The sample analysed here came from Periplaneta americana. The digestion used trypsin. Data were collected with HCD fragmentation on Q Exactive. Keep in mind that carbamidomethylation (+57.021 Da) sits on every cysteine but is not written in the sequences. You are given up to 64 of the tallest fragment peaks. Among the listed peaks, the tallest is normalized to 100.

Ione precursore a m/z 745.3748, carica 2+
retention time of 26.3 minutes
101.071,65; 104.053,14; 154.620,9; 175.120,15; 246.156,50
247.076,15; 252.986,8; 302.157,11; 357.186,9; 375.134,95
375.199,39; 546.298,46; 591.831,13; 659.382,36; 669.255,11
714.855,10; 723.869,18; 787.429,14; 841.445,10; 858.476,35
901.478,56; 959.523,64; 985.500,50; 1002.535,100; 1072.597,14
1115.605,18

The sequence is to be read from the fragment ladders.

At charge 2+, a precursor m/z of 745.3748 gives a neutral mass of 1488.735 Da.

Here is the y series, read from the C-terminus and starting from water plus a proton (19.018):
y1 175.120: +156.102 = R
y2 246.156: +71.036 = A
y3 375.199: +129.043 = E
y4 546.298: +171.099 = K(+43.01)
y5 659.382: +113.084 = L/I
y6 787.429: +128.047 = Q
y7 901.478: +114.049 = N
y8 1002.535: +101.057 = T
y9 1115.605: +113.070 = L/I
How far from the last y ion to MH+? 374.14 = a gap (residues unknown)

b ladder, starting at 1.007 for a proton, read from the N-terminus:
b2 247.076: +246.069 = maybe D + M; order not shown
b3 375.134: +128.058 = Q

From these steps alone: [246.069]QLTNQLK(+43.01)EAR. L is written for L/I.

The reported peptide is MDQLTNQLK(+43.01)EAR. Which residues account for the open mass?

MD weighs 246.067, for the gap of 246.069.
Total: 1488.735 Da calculated, 1488.735 Da from the precursor.

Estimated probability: 0.90
Identified fragments: {"y1": 175.12, "y2": 246.16, "y3": 375.20, "y4": 546.30, "y5": 659.38, "y6": 787.43, "y7": 901.48, "y8": 1002.54, "y9": 1115.61, "b2": 247.08, "b3": 375.13, "y3-H2O": 357.19, "y8-NH3": 985.50, "imm Q": 101.07, "imm M": 104.05}